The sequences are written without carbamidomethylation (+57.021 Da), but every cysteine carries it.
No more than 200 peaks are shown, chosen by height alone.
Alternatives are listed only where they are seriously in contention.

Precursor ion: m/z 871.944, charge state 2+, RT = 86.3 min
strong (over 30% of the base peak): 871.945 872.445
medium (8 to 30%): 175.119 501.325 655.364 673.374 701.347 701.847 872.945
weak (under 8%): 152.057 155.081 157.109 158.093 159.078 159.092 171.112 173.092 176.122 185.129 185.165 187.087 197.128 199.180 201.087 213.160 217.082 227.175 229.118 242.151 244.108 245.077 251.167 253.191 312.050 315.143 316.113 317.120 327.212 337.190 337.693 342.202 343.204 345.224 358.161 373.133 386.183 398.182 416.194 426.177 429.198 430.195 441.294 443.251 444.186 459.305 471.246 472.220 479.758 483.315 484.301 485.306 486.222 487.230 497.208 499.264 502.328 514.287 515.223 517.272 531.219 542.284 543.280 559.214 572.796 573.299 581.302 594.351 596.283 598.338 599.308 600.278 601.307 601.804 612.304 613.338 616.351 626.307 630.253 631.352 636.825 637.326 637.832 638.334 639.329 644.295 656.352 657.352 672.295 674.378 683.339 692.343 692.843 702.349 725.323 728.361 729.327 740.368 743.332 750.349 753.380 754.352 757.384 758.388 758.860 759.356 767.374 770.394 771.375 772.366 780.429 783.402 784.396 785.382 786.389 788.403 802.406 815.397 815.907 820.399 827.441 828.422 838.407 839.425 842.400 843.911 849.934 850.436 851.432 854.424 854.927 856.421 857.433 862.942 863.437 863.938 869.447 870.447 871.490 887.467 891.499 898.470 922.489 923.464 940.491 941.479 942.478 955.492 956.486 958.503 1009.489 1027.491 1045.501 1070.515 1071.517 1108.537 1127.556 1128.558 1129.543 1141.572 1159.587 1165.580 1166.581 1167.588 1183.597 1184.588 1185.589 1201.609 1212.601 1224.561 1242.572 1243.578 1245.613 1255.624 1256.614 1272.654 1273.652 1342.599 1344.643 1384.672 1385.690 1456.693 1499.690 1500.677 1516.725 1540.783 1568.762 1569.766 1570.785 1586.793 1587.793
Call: LLDEAGWAVDGDGIRR, very strong
PTMs: none
Formula: C75H119N23O25
Cleavages seen: 13 of 15
Protein: Oligopeptide/dipeptide uptake family ABC transporter, periplasmic substrate-binding protein (yejA, Q5LMM6)
Location: 451-466
Neutral mass: 1741.873 Da
Assigned peaks:
175.119  y1
501.325  y4
616.351  y5
673.374  y6
788.403  y7
887.467  y8
958.503  y9
479.758  y9++
572.796  y10++
1201.609  y11
601.307  y11++
1272.654  y12
636.825  y12++
701.347  y13++
1516.725  y14
758.860  y14++
815.397  y15++
227.175  b2
342.202  b3
471.246  b4
542.284  b5
599.308  b6
785.382  b7
856.421  b8
955.492  b9
1070.515  b10
1242.572  b12
1568.762  b15
157.109  y1-H2O
158.093  y1-NH3
483.315  y4-H2O
484.301  y4-NH3
598.338  y5-H2O
655.364  y6-H2O
656.352  y6-NH3
770.394  y7-H2O
771.375  y7-NH3
940.491  y9-H2O
941.479  y9-NH3
1183.597  y11-H2O
1184.588  y11-NH3
1255.624  y12-NH3
1384.672  y13-NH3
692.343  y13-H2O++
1499.690  y14-NH3
750.349  y14-NH3++
767.374  b7-H2O
838.407  b8-H2O
1224.561  b12-H2O
199.180  a2
443.251  a4
514.287  a5
757.384  a7
828.422  a8
1540.783  a15
862.942  precursor-H2O++
871.945  precursor++
171.112  internal-AV
173.092  internal-EA-CO
201.087  internal-EA
217.082  internal-DE-CO
229.118  internal-LD
244.108  internal-GW
245.077  internal-DE
315.143  internal-AGW
316.113  internal-DEA
327.212  internal-GIR
358.161  internal-LDE
373.133  internal-DEAG
386.183  internal-AGWA
429.198  internal-LDEA
444.186  internal-EAGW
472.220  internal-WAVD
159.092  imm. W
176.122  y1 13C
317.120  internal-DEA 13C
343.204  b3 13C
485.306  y4-NH3 13C
502.328  y4 13C
573.299  y10++ 13C
601.804  y11++ 13C
637.326  y12++ 13C
637.832  y12++ 13C2
657.352  y6-NH3 13C
674.378  y6 13C
692.843  y13-H2O++ 13C
701.847  y13++ 13C
702.349  y13++ 13C2
758.388  a7 13C
759.356  y14++ 13C
786.389  b7 13C
863.437  precursor-H2O++ 13C
863.938  precursor-H2O++ 13C2
872.445  precursor++ 13C
872.945  precursor++ 13C2
942.478  y9-NH3 13C
1071.517  b10 13C
1185.589  y11-NH3 13C
1243.578  b12 13C
1273.652  y12 13C
1569.766  b15 13C

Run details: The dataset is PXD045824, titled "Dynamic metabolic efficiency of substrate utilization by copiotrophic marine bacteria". Species listed for the study: Alteromonas macleodii and Ruegeria pomeroyi DSS-3. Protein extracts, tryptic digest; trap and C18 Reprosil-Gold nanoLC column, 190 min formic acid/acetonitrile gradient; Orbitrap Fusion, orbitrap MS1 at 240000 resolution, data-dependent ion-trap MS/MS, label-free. Conditions of this sample: strain: DSS-3; material: cells; medium: glucose + acetate. Cleavage enzyme: trypsin. What were the spectra measured on? Orbitrap Fusion.